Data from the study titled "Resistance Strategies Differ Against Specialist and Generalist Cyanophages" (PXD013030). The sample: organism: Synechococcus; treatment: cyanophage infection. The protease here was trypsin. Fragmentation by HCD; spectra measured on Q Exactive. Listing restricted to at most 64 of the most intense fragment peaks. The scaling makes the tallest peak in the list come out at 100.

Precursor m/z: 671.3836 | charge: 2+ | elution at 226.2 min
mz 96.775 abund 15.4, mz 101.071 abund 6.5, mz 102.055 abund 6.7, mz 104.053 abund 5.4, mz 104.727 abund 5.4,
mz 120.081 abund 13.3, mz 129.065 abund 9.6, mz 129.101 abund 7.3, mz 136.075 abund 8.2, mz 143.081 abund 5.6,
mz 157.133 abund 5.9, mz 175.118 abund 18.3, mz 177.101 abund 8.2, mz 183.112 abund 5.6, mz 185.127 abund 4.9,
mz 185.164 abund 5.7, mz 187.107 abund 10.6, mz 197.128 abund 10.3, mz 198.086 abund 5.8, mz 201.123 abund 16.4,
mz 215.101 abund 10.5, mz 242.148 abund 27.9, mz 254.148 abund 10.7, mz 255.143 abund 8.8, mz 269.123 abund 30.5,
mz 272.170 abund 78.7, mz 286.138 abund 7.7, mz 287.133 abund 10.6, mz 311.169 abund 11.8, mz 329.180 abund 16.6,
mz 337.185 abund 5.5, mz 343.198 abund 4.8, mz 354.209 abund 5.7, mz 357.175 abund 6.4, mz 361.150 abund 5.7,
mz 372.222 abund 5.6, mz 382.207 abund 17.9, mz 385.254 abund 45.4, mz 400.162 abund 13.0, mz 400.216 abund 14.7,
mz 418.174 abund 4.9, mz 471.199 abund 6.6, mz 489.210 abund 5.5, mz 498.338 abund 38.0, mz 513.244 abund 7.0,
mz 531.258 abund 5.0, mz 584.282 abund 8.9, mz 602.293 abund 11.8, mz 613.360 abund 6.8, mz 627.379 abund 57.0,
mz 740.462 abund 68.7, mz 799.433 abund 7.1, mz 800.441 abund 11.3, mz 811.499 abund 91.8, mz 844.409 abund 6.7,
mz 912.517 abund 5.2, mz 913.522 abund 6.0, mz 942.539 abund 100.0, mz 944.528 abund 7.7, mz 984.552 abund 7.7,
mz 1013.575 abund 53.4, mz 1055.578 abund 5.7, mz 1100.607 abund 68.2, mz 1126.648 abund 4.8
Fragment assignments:
a2: 101.071
E immonium: 102.055
M immonium: 104.053
b2: 129.065
internal AL-CO: 157.133
y1: 175.118
internal LS-H2O: 183.112
internal AL: 185.127
internal LS: 201.123
b3: 242.148
y2-NH3: 255.143
y2: 272.170
b4-H2O: 311.169
b4: 329.180
internal ALSA: 343.198
internal SAMA: 361.150
a5: 372.222
b5-H2O: 382.207
y3: 385.254
b5: 400.216
y4: 498.338
b6-H2O: 513.244
b6: 531.258
b7-H2O: 584.282
b7: 602.293
y5: 627.379
y6: 740.462
y7: 811.499
y8: 942.539
y9: 1013.575
y10: 1100.607
Best candidate: GALSAMALELLPR - very strong, 99%
Calculated monoisotopic mass: 1340.7486 Da | Precursor mass error: +3.0 ppm | Share of listed intensity explained: 75% | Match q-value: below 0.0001 | Neutral mass: 1340.753 Da